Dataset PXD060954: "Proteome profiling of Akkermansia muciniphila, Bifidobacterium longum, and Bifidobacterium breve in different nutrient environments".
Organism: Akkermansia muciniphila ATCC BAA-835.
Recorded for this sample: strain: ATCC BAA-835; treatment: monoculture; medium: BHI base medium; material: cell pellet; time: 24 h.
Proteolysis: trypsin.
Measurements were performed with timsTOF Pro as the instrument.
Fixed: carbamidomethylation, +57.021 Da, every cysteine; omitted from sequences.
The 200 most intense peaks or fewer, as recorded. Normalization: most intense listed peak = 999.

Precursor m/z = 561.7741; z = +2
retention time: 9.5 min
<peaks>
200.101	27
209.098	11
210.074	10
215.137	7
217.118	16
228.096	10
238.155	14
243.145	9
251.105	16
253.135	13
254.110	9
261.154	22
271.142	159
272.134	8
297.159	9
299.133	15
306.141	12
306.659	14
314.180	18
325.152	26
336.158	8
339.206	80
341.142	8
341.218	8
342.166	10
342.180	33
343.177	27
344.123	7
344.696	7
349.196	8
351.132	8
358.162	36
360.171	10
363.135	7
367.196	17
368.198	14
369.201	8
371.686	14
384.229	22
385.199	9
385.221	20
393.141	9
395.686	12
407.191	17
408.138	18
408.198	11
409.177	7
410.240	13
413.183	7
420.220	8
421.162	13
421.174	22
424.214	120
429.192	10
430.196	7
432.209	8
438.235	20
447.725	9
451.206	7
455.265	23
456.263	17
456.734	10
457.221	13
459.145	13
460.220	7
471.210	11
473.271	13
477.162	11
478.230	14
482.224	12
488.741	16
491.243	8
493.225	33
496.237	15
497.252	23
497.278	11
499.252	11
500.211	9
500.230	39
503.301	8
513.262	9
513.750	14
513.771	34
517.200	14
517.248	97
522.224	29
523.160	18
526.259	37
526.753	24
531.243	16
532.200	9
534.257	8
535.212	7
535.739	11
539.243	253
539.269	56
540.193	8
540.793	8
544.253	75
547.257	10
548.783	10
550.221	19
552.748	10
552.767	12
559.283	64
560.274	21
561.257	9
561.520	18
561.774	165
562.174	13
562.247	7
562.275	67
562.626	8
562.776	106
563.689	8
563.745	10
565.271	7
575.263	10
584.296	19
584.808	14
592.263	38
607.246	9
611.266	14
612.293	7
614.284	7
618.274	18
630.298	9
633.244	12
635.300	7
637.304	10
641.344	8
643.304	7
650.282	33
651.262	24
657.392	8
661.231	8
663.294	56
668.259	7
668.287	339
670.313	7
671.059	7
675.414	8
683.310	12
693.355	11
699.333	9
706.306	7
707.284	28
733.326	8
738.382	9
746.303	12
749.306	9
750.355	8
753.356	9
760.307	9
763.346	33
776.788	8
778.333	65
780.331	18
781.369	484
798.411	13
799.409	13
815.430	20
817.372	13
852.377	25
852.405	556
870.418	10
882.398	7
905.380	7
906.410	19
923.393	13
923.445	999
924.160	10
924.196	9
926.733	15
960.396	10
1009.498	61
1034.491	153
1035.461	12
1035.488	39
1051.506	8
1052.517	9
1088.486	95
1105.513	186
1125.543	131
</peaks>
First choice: AQAALEDYNK [high, 99%]
Formula: C48H75N13O18; Calculated monoisotopic mass: 1121.5353 Da; Share of listed intensity explained: 60%; Bonds covered: 8 of 9; Species: Akkermansia muciniphila; Measured neutral mass: 1121.534 Da; Residues the ladder does not order: N9-K10
Annotated peaks:
- b_2, 200.101
- a_3, 243.145
- b_3-NH3, 254.110
- y_2, 261.154
- b_3, 271.142
- a_4, 314.180
- b_4-NH3, 325.152
- b_4, 342.180
- int. LED, 358.162
- int. DYN, 393.141
- y_3-NH3, 407.191
- int. EDY, 408.138
- y_3, 424.214
- b_5-NH3, 438.235
- b_5, 455.265
- y_9-H2O^2, 517.248
- y_4-NH3, 522.224
- y_9^2, 526.259
- y_4, 539.243
- precursor-H2O^2, 552.767
- precursor^2, 561.774
- precursor^2 13C, 562.275
- b_6, 584.296
- y_5-H2O, 650.282
- y_5-NH3, 651.262
- y_5, 668.287
- b_7, 699.333
- y_6-H2O, 763.346
- y_6, 781.369
- y_7, 852.405
- y_8-NH3, 906.410
- y_8, 923.445
- y_9-NH3, 1034.491
- y_9-NH3 13C, 1035.488
- y_9, 1051.506
- y_9 13C, 1052.517